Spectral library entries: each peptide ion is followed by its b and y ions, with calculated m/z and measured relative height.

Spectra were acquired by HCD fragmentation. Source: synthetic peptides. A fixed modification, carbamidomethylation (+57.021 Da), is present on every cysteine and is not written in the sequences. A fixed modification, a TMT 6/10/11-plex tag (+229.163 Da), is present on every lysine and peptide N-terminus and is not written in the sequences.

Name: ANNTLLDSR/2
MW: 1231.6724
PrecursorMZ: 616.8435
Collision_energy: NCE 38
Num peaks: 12
175.119 90 y1
262.151 999 y2
301.207 60 b1
377.178 20 y3
415.250 40 b2
529.293 50 b3
603.346 20 y5
630.341 110 b4
743.425 80 b5
856.509 30 b6
932.480 20 y8
971.536 150 b7

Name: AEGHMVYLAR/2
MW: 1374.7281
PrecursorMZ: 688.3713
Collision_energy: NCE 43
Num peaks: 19
175.119 870 y1
246.156 113 y2
301.207 274 b1
359.240 81 y3
378.189 967 b5(2+)
427.723 500 b6(2+)
430.250 322 b2
487.271 403 b3
509.255 145 b7(2+)
522.303 81 y4
621.372 113 y5
624.330 999 b4
752.412 145 y6
755.371 419 b5
854.439 193 b6
889.471 97 y7
946.493 306 y8
1017.503 113 b7
1075.535 113 y9

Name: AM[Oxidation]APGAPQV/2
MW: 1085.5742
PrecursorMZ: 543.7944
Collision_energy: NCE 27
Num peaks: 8
246.145 30 y2
343.198 579 y3
414.235 10 y4
519.280 80 b3
568.309 30 y6
673.354 80 b5
744.391 999 b6
969.503 20 b8

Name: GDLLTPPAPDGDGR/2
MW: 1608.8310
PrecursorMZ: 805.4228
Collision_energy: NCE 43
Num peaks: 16
175.119 110 y1
232.140 869 y2
287.192 60 b1
347.167 20 y3
402.219 999 b2
404.189 410 y4
515.303 440 b3
519.216 10 y5
616.269 60 y6
628.387 260 b4
687.306 20 y7
729.434 90 b5
784.358 40 y8
881.411 110 y9
982.459 10 y10
1208.627 10 y12

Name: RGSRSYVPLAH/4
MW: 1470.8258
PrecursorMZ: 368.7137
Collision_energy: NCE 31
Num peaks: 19
156.077 939 y1
193.639 10 b1(2+)
219.129 40 y4(2+)
227.114 160 y2
229.480 40 b4(3+)
258.491 60 b5(3+)
312.845 80 b6(3+)
340.198 40 y3
345.868 320 b7(3+)
378.219 999 b8(3+)
387.233 20 b5(2+)
415.914 170 b9(3+)
437.251 90 y4
439.593 90 b10(3+)
468.764 90 b6(2+)
518.298 450 b7(2+)
536.319 10 y5
566.825 110 b8(2+)
623.367 200 b9(2+)

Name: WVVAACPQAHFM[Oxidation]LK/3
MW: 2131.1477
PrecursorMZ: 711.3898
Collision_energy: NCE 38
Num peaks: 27
318.701 11 y3(2+)
376.276 999 y1
392.235 34 y4(2+)
416.250 797 b1
460.765 359 y5(2+)
489.360 662 y2
496.283 79 y6(2+)
515.318 696 b2
608.839 135 y8(2+)
614.386 606 b3
636.395 213 y3
675.353 225 b10(2+)
685.423 730 b4
688.854 22 y9(2+)
724.373 11 y10(2+)
748.887 90 b11(2+)
756.461 797 b5
759.892 22 y11(2+)
783.464 225 y4
809.426 11 y12(2+)
822.405 22 b12(2+)
916.491 752 b6
920.523 90 y5
991.560 45 y6
1141.603 101 b8
1212.640 135 b9
1216.671 22 y8

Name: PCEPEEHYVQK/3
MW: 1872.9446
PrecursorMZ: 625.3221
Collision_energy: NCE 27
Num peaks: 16
376.276 150 y1
383.737 50 y4(2+)
452.266 240 y5(2+)
504.334 519 y2
516.787 160 y6(2+)
554.750 999 b7(2+)
603.403 729 y3
616.296 190 b3
629.835 200 y8(2+)
636.282 729 b8(2+)
685.816 370 b9(2+)
749.845 80 b10(2+)
766.466 350 y4
842.392 180 b5
971.434 270 b6
1108.493 30 b7

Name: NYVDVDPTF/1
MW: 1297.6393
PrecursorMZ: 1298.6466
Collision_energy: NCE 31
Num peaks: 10
267.134 10 y2
344.213 130 b1
364.187 30 y3
507.276 240 b2
606.345 190 b3
721.372 799 b4
820.440 190 b5
935.467 999 b6
1032.520 20 b7
1133.568 30 b8

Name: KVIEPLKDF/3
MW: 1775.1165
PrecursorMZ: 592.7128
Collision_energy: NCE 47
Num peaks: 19
166.086 70 y1
294.218 999 b1(2+)
343.752 809 b2(2+)
400.294 450 b3(2+)
464.815 539 b4(2+)
513.342 350 b5(2+)
569.884 70 b6(2+)
587.428 859 b1
638.371 410 y3
686.497 470 b2
751.455 190 y4
799.581 240 b3
848.508 599 y5
928.623 300 b4
977.551 100 y6
1025.676 70 b5
1090.635 50 y7
1138.760 30 b6
1189.703 60 y8

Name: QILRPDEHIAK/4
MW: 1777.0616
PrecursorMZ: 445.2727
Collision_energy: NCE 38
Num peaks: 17
349.232 20 y4(2+)
358.229 80 b1
370.753 40 b4(2+)
376.276 340 y1
406.898 40 b8(3+)
413.753 10 y5(2+)
447.313 999 y2
471.313 60 b2
476.793 769 b6(2+)
519.793 10 y7(2+)
541.314 659 b7(2+)
560.397 170 y3
584.397 30 b3
609.843 360 b8(2+)
710.927 10 y10(2+)
952.578 10 b6
1081.620 20 b7

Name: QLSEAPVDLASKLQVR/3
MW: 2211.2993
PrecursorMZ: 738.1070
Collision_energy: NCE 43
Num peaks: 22
175.119 639 y1
274.187 70 y2
358.229 979 b1
402.246 40 y3
471.313 430 b2
515.832 30 y7(2+)
558.345 380 b3
572.374 230 y8(2+)
687.387 999 b4
727.948 80 y11(2+)
758.425 649 b5
763.467 70 y12(2+)
872.588 40 y5
959.620 100 y6
1019.601 30 b15(2+)
1030.657 120 y7
1069.573 200 b8
1143.741 220 y8
1258.768 130 y9
1357.836 40 y10
1454.889 150 y11
1742.001 30 y14